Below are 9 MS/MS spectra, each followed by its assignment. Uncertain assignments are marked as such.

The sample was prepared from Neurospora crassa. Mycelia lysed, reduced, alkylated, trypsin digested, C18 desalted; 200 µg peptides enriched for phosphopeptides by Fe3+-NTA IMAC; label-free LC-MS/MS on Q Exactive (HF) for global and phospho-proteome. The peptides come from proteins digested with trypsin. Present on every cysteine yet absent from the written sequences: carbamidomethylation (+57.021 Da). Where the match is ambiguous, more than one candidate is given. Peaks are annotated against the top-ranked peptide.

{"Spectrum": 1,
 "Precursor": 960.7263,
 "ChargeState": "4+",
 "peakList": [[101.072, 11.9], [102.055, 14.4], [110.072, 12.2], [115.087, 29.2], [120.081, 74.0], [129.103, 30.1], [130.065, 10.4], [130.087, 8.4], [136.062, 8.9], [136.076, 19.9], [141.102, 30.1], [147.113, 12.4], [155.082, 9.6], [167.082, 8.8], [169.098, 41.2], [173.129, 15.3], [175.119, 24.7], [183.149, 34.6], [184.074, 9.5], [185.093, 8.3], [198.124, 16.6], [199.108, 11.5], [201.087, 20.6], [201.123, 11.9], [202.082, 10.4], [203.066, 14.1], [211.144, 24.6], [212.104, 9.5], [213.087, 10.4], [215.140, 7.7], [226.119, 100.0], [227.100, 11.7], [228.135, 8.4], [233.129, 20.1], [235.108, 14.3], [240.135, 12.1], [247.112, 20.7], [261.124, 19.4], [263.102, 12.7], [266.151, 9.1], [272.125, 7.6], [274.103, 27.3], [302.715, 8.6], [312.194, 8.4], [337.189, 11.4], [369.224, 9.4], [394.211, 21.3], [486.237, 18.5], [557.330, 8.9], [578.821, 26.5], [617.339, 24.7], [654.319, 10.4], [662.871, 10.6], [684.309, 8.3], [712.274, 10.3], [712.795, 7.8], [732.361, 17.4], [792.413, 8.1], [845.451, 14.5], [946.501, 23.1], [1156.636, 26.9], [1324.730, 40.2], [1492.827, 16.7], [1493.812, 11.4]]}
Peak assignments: y1 +R = 175.119, y5 = 617.339, y6 +D = 732.361, y7 +L = 845.451, y8 +T = 946.501, y10 +PL = 1156.636, y10^2+ = 578.821, y12 +PA = 1324.730, y12^2+ = 662.871, y14 +PA = 1492.827, b2 +NS = 202.082, b6 = 684.309, b2-H2O = 184.074, internal APA = 240.135, internal PAP = 266.151, internal PLT = 312.194, internal PAPA = 337.189, internal PQPA = 394.211, internal PYPQ = 486.237, Imm-Q = 101.072, Imm-E = 102.055, Imm-F = 120.081, Imm-Y = 136.076
First choice: NSPDNRPQS[Phospho]FAELLNVPYPQPAPAPLTLDNSQLR
Confidence: more likely than not, 70%
Could also be: NSPDNRPQSFAELLNVPY[Phospho]PQPAPAPLTLDNSQLR - less likely, 15%
The fragments leave the site open.
Protein's organism: Neurospora crassa

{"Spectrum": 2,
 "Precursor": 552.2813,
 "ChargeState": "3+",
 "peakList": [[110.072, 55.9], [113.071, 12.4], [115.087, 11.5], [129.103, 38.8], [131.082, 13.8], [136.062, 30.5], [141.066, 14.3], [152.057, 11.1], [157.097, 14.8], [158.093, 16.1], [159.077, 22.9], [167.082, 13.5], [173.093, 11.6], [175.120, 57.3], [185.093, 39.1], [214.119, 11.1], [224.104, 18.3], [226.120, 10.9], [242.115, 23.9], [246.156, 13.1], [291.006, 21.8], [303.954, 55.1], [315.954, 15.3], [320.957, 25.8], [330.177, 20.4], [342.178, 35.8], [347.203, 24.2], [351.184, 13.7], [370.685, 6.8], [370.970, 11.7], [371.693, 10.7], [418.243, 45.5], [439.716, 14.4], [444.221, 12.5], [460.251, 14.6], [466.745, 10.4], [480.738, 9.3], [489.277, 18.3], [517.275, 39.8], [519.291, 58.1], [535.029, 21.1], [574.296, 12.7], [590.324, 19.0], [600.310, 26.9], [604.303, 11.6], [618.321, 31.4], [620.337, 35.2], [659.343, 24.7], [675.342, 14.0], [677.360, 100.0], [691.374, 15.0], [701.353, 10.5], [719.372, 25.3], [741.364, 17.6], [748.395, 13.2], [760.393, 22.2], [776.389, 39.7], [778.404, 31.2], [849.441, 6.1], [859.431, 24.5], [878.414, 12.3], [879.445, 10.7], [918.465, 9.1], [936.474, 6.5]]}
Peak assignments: y1 +R = 175.120, y2 +A = 246.156, y3 +T = 347.203, y4 +A = 418.243, y5 +T = 519.291, y6 +T = 620.337, y7 +G = 677.360, y8 +T = 778.404, y9 +T = 879.445, y10 +G = 936.474, b4 = 460.251, b5 +G = 517.275, b6 +T = 618.321, b7 +T = 719.372, b8 +G = 776.389, y1-NH3 = 158.093, y3-NH3 = 330.177, y7-H2O = 659.343, y8-H2O = 760.393, y10-H2O = 918.465, y16-NH3^2+ = 741.364, b3-NH3 = 342.178, b6-H2O = 600.310, b7-H2O = 701.353, b7-H2O^2+ = 351.184, b9-H2O = 859.431, b10-H2O^2+ = 480.738, a5 = 489.277, a6 = 590.324, a7 = 691.374, a8 = 748.395, internal TG-CO = 131.082, internal TG-H2O = 141.066, internal TG = 159.077, internal TA = 173.093
First choice: RTTTGTTGTTGTTATAR
Confidence: almost certain, 99%
Bond coverage: 13 of 16
Protein's organism: Neurospora crassa
Stretches of unproven order: R1-T4

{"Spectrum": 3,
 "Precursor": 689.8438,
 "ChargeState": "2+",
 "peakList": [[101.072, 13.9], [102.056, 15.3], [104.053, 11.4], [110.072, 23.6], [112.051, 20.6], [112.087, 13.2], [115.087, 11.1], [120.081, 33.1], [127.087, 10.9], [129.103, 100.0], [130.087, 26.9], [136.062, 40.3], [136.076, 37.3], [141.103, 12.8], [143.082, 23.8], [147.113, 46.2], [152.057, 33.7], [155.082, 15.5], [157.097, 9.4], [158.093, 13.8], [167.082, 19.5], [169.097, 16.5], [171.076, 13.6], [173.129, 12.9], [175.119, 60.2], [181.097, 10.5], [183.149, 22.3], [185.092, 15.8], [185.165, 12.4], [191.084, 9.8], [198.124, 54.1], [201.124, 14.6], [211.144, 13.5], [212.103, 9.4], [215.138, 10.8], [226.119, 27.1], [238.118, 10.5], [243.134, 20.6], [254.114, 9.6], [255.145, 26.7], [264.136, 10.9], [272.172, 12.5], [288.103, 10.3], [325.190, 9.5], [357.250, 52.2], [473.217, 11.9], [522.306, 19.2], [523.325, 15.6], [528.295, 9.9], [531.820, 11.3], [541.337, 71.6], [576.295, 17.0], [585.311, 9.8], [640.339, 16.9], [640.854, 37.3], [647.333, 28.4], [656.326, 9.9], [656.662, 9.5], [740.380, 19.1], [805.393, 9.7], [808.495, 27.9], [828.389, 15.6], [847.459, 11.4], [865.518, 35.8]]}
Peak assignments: y1 +K = 147.113, y3 +PL = 357.250, y5 +PS = 541.337, y8 +PAV = 808.495, y9 +G = 865.518, y1-H2O = 129.103, y1-NH3 = 130.087, y5-H2O = 523.325, y11-H3PO4^2+ = 531.820, b3-H3PO4 = 288.103, b5-H3PO4 = 473.217, b8-H3PO4 = 740.380, a2 = 191.084, prec-H3PO4^2+ = 640.854, internal GPA = 226.119, internal GPAV = 325.190, Imm-M = 104.053
First choice: SMS[Phospho]KGPAVPSPLK
Confidence: more likely than not, 75%
Could also be: S[Phospho]MSKGPAVPSPLK - less likely, 20%
The fragments leave the site open.
Protein's organism: Neurospora crassa

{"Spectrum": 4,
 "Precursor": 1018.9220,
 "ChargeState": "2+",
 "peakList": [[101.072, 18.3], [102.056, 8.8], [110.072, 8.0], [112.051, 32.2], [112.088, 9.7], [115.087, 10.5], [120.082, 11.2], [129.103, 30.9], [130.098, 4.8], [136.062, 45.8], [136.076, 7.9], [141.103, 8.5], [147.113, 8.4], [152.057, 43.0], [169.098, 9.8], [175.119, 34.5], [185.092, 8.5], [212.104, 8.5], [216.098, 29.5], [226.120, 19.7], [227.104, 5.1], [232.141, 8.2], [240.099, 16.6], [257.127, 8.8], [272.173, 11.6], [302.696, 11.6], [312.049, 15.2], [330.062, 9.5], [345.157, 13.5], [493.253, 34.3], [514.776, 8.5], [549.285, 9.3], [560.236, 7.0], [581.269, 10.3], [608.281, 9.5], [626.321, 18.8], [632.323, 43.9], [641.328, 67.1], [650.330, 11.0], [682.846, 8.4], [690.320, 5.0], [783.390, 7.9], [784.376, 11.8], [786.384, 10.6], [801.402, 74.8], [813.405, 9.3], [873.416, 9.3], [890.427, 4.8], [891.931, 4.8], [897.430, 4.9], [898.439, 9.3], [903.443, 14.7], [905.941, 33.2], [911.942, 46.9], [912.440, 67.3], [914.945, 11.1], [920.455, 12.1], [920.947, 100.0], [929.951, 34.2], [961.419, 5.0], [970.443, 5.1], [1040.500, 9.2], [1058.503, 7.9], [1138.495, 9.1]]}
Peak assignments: y1 +R = 175.119, y2 +G = 232.141, y5 +GGF = 493.253, y8 +PPN = 801.402, y10^2+ +AR = 514.776, y13^2+ +PSS[Phospho] = 690.320, b2 +SQ = 216.098, y8-NH3 = 784.376, y11-H3PO4^2+ = 549.285, y13-H3PO4^2+ = 641.328, b3-H2O = 345.157, Imm-Q = 101.072, Imm-R-NH3 = 112.088, Imm-F = 120.082
First choice: SQFNT[Phospho]PSS[Phospho]ARPPNGGFGR
Confidence: about even, 45%
Could also be: S[Phospho]QFNTPSS[Phospho]ARPPNGGFGR - less likely, 35%; SQFNT[Phospho]PS[Phospho]SARPPNGGFGR - less likely, 5%
The fragments leave the site open.
Protein's organism: Neurospora crassa

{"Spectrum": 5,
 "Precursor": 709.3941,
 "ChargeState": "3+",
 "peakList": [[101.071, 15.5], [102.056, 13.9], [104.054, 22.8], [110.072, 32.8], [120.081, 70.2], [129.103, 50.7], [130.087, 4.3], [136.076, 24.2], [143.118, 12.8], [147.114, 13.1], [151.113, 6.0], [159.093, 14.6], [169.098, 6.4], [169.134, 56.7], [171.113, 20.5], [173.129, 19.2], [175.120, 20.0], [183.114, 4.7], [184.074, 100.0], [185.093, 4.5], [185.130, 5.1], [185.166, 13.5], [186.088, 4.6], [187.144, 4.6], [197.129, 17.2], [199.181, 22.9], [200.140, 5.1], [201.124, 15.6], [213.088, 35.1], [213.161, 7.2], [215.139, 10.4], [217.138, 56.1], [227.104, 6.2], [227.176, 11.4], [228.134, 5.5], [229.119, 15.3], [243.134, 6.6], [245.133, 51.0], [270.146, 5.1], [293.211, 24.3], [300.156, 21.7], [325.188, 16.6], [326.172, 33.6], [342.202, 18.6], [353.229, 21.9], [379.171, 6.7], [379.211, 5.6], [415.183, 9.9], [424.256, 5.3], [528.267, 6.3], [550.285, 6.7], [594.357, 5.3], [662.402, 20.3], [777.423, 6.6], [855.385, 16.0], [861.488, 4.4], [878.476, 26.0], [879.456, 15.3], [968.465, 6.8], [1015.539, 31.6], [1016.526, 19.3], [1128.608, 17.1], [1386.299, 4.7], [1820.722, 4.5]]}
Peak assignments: y1 +R = 175.120, y6 = 662.402, y7 +D = 777.423, y8 +T = 878.476, y9 +H = 1015.539, b2 +IM = 245.133, a2 = 217.138, internal DLA = 300.156, internal LID = 342.202, internal DLAD = 415.183, Imm-M = 104.054, Imm-H = 110.072, Imm-F = 120.081
First choice: IMLIDLADLLHTDVFALGR
Confidence: highly likely, 90%
Bond coverage: 6 of 18
Protein's organism: Neurospora crassa
Stretches of unproven order: I1-M2, L3-L10, V14-G18

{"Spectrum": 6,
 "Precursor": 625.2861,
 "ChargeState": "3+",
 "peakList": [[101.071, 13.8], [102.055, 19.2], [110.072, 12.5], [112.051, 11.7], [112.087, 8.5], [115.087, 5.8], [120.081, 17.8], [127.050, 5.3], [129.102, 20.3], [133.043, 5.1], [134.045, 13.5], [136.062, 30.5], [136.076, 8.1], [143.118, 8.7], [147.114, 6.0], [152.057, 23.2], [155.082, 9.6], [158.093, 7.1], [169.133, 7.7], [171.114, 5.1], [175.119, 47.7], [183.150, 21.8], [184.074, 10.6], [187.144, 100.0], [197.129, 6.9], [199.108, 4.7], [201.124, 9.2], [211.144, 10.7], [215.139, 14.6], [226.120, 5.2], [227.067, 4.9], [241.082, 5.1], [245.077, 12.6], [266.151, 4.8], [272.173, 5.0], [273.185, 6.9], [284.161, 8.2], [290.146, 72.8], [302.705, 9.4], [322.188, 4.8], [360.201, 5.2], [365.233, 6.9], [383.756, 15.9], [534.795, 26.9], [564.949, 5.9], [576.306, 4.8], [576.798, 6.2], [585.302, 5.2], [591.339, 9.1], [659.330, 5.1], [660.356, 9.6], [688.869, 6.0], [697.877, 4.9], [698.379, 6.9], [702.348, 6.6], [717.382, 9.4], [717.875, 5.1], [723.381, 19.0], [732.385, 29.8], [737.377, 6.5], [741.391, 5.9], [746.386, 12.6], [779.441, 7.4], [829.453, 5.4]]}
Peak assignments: y1 +R = 175.119, y2 +D = 290.146, y6 = 702.348, y9^2+ +PIR = 534.795, y10^2+ +L = 591.339, b2 +TL = 215.139, y1-NH3 = 158.093, y13-H3PO4^2+ = 697.877, b2-H2O = 197.129, b3-H3PO4 = 284.161, a2 = 187.144, Imm-R-NH3 = 112.087, y13-H3PO4^2+ isotope = 698.379
First choice: TLS[Phospho]GSS[Phospho]LPIRPLSDDR
Confidence: less likely, 30%
Could also be: TLS[Phospho]GS[Phospho]SLPIRPLSDDR - less likely, 30%; T[Phospho]LSGSS[Phospho]LPIRPLSDDR - less likely, 10%; T[Phospho]LSGS[Phospho]SLPIRPLSDDR - less likely, 10%
The fragments leave the site open.
Protein's organism: Neurospora crassa

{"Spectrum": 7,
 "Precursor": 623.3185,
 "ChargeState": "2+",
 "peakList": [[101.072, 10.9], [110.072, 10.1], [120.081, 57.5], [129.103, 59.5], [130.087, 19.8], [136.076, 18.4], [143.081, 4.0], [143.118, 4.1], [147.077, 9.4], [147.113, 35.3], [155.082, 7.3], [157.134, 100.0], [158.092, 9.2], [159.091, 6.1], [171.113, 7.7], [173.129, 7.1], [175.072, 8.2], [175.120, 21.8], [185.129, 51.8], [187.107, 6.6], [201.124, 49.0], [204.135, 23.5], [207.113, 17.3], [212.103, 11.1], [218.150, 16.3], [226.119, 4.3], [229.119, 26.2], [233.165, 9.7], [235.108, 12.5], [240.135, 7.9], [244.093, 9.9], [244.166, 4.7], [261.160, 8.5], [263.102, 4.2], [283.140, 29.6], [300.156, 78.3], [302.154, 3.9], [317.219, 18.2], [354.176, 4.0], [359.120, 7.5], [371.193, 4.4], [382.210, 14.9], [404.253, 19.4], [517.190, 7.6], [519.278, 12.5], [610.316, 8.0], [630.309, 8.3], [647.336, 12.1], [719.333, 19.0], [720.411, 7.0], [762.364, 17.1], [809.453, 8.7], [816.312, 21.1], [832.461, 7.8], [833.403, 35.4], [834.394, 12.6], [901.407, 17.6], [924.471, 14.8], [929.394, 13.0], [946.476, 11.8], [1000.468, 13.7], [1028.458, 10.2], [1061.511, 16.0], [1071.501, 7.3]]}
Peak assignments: y1 +K = 147.113, y2 +G = 204.135, y3 +L = 317.219, y4 +S = 404.253, y5 +D = 519.278, y6 +Q = 647.336, y7 +D = 762.364, y8 +A = 833.403, y10 +DI = 1061.511, b2 +AL = 185.129, b3 +D = 300.156, y1-H2O = 129.103, y1-NH3 = 130.087, y2-NH3 = 187.107, y6-NH3 = 630.309, a2 = 157.134, internal LG-CO = 143.118, internal LG = 171.113, internal SL-CO = 173.129, internal SL = 201.124, internal LD = 229.119, internal DQ = 244.093, internal DQD = 359.120, Imm-Q = 101.072
First choice: ALDIADQDSLGK
Confidence: almost certain, 99%
Bond coverage: 10 of 11
Protein's organism: Neurospora crassa
Stretches of unproven order: A1-L2

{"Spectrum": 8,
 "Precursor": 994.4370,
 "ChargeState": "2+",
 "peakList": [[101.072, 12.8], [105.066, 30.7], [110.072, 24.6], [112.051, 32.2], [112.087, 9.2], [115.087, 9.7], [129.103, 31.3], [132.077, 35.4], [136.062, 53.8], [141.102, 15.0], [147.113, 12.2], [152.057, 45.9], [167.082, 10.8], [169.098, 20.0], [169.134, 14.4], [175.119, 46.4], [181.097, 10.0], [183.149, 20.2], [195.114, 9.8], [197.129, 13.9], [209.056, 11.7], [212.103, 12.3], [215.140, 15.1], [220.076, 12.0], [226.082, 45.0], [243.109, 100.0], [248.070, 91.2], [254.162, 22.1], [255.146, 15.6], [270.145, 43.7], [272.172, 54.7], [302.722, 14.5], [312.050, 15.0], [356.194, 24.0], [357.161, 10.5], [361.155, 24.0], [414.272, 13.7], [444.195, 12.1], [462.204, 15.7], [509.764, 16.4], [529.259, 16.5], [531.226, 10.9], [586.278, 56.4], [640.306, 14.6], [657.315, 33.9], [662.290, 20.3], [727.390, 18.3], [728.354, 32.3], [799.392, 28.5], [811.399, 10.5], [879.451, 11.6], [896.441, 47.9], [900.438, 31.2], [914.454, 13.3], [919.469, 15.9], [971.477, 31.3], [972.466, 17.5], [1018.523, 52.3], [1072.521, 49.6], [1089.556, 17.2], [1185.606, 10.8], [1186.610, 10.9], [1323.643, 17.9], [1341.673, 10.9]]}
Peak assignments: y1 +R = 175.119, y2 +P = 272.172, y4 +PC = 529.259, y5 +G = 586.278, y6 +A = 657.315, y7 +A = 728.354, y8 +A = 799.392, y9 +T = 900.438, y10 +A = 971.477, y11 +T = 1072.521, y12 +I = 1185.606, b2 +SC = 248.070, b3 +L = 361.155, b4 +T = 462.204, y2-H2O = 254.162, y2-NH3 = 255.146, y14-H3PO4 = 1341.673, b4-H2O = 444.195, b5-H2O = 531.226, a2 = 220.076, Imm-R-NH3 = 112.087, y12 isotope = 1186.610
First choice: SCLTSS[Phospho]SITATAAAGPCPR
Confidence: about even, 45%
Could also be: SCLTSSS[Phospho]ITATAAAGPCPR - less likely, 35%; SCLTS[Phospho]SSITATAAAGPCPR - less likely, 15%
The fragments leave the site open.
Protein's organism: Neurospora crassa

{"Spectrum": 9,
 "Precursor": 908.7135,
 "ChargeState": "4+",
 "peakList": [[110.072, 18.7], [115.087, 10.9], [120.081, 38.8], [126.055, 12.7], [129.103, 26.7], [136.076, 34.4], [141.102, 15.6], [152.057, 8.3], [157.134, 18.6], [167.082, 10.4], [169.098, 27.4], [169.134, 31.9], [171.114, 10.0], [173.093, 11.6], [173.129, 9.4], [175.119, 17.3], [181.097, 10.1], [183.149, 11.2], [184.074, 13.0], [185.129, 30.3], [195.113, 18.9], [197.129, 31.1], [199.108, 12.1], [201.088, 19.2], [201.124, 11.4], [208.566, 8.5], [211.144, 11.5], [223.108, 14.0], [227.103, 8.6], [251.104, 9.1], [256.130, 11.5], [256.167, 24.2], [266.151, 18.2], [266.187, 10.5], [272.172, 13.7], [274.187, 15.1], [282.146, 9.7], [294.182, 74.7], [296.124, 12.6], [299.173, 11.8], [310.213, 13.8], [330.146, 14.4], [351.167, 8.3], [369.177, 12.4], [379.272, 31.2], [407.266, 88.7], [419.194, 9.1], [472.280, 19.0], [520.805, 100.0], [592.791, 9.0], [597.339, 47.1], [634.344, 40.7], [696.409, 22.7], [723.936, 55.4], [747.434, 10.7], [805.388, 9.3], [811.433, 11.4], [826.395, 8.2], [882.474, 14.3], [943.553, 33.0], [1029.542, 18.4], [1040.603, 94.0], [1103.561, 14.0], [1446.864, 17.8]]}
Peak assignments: y1 +R = 175.119, y2 +P = 272.172, y5 +PHQ = 634.344, y6 +L = 747.434, y8 +PV = 943.553, y8^2+ = 472.280, y9 +P = 1040.603, y9^2+ = 520.805, y13 = 1446.864, y13^2+ = 723.936, b2 +YS = 251.104, b4 +PA = 419.194, b3-H2O = 330.146, a2 = 223.108, internal SPA = 256.130, internal PAP = 266.151, internal VPP = 294.182, internal PVL = 310.213, internal PPVL = 407.266, Imm-H = 110.072, Imm-Y = 136.076
First choice: YSPAPPASRPTSSGYT[Phospho]PTTSVPPVLPPVLPHQPR
Confidence: less likely, 25%
Could also be: YSPAPPASRPTSS[Phospho]GYTPTTSVPPVLPPVLPHQPR - less likely, 10%; YSPAPPASRPTS[Phospho]SGYTPTTSVPPVLPPVLPHQPR - less likely, 10%; YSPAPPAS[Phospho]RPTSSGYTPTTSVPPVLPPVLPHQPR - less likely, 10%
The fragments leave the site open.